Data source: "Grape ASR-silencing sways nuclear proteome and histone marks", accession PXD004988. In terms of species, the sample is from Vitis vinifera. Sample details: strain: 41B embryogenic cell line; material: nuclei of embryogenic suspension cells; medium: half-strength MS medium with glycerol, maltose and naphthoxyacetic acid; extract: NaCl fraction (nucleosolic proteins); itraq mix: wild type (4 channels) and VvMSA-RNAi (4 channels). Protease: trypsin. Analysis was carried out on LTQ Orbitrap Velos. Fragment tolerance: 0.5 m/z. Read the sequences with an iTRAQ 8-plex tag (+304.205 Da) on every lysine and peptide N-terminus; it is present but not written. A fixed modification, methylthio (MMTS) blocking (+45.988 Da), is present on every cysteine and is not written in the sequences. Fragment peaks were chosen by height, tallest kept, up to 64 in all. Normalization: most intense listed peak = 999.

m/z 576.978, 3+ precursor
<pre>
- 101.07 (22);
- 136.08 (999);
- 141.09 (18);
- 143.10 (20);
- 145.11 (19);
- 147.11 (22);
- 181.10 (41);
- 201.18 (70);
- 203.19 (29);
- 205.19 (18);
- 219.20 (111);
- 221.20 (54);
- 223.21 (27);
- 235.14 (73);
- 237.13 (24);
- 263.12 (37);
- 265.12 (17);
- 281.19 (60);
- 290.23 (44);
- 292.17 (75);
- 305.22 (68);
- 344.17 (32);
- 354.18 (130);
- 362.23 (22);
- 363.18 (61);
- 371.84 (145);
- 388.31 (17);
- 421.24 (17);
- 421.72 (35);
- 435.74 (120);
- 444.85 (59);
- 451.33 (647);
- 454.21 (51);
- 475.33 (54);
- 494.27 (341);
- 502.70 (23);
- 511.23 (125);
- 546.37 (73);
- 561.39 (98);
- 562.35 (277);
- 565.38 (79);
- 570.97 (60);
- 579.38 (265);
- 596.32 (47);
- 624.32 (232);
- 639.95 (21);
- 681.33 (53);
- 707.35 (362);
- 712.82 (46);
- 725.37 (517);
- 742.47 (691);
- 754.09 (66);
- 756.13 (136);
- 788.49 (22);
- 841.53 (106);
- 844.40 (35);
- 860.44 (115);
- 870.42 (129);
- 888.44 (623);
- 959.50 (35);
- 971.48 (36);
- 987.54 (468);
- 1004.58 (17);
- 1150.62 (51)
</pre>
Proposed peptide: CGLTYVYQK - very strong
Modified residues: only the fixed ones | Elemental formula: C64[13C]14H125N17[15N]2O20S2 | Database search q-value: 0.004 | Residues the ladder does not order: none
Peak identities:
* 136.08 = imm(Y)
* 290.23 = y2++
* 354.18 = b4-H2O++
* 363.18 = b4++
* 371.84 = y3++
* 435.74 = b5-H2O++
* 444.85 = b5++
* 451.33 = y1
* 454.21 = b1
* 494.27 = b6++
* 511.23 = b2
* 561.39 = y2-H2O
* 562.35 = y2-NH3
* 579.38 = y2
* 596.32 = a3
* 624.32 = b3
* 639.95 = b8++
* 707.35 = b4-H2O
* 725.37 = b4
* 742.47 = y3
* 841.53 = y4
* 860.44 = a5
* 870.42 = b5-H2O
* 888.44 = b5
* 987.54 = b6
* 1004.58 = y5
* 1150.62 = b7